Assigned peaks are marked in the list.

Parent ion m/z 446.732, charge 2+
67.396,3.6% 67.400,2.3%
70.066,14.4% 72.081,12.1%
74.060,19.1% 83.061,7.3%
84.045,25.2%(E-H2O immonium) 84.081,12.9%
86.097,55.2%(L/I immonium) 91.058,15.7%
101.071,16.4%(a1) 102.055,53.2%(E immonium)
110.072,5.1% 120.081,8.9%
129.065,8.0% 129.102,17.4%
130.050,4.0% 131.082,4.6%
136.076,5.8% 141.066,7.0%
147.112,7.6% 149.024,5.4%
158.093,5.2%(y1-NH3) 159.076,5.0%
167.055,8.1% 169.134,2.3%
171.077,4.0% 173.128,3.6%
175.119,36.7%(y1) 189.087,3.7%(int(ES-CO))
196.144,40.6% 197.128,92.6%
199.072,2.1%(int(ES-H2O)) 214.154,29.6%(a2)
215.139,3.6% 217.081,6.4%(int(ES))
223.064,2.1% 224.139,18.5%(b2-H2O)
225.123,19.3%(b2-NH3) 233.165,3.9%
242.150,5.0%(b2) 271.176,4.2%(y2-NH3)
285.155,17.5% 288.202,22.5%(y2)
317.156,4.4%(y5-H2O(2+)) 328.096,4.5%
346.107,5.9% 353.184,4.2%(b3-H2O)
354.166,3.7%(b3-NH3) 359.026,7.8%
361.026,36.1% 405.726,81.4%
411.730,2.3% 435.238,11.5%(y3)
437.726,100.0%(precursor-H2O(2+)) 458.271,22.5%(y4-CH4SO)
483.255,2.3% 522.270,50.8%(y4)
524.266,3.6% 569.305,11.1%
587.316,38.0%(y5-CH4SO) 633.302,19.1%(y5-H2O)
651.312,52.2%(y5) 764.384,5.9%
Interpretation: QLESM(+15.99)IR
Confidence in the match: 0.99
Other possibilities: none
Modified residues: oxidation on M5 | Chemical formula: C36H65N11O13S | Calculated monoisotopic mass: 891.4484 Da | Explained intensity: 55% | Bond coverage: 5 of 6 | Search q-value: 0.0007 | Protein match: DNA replication licensing factor MCM6 (MCM6, Q14566) | Location: 620-626 | Observed mass: 891.449 Da | Order taken from the database: Q1-L2

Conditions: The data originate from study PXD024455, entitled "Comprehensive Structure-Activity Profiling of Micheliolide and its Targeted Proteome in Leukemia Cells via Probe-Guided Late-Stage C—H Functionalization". The sample comes from Homo sapiens. The peptides come from proteins digested with trypsin. Data were collected with HCD fragmentation on Q Exactive Plus.